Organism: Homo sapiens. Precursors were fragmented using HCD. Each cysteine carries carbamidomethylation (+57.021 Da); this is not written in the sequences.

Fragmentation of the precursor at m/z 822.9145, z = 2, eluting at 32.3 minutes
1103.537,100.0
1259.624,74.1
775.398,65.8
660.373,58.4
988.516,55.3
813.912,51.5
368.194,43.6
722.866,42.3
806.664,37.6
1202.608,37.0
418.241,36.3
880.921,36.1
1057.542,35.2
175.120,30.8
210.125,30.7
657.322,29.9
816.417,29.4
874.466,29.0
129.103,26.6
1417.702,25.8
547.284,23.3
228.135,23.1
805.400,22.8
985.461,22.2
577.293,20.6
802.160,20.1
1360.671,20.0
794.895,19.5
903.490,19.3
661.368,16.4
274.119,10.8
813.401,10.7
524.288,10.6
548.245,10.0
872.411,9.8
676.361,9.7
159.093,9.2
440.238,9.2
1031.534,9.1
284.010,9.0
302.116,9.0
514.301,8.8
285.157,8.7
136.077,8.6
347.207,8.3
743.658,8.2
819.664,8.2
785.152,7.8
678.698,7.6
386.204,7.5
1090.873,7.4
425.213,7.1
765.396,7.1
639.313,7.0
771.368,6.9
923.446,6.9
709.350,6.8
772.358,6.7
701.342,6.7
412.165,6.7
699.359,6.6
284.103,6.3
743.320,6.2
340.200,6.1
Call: RAGTGVDNVDLEAATR - 90%
Mods: none | Monoisotopic mass: 1643.8227 Da | Precursor error: -5.0 ppm | Species: Homo sapiens | Neutral mass: 1643.814 Da | Order not shown by the fragments: R1-A2, A14-T15
Ion assignments:
- y1, 175.120
- y3, 347.207
- y4, 418.241
- y5, 547.284
- y6, 660.373
- y7, 775.398
- y8, 874.466
- y9, 988.516
- y10, 1103.537
- y11, 1202.608
- y12, 1259.624
- y13, 1360.671
- y14, 1417.702
- y14 2+, 709.350
- b7, 657.322
- b8, 771.368
- b10, 985.461
- b6-H2O, 524.288
- b7-H2O, 639.313
- p-H2O 2+, 813.912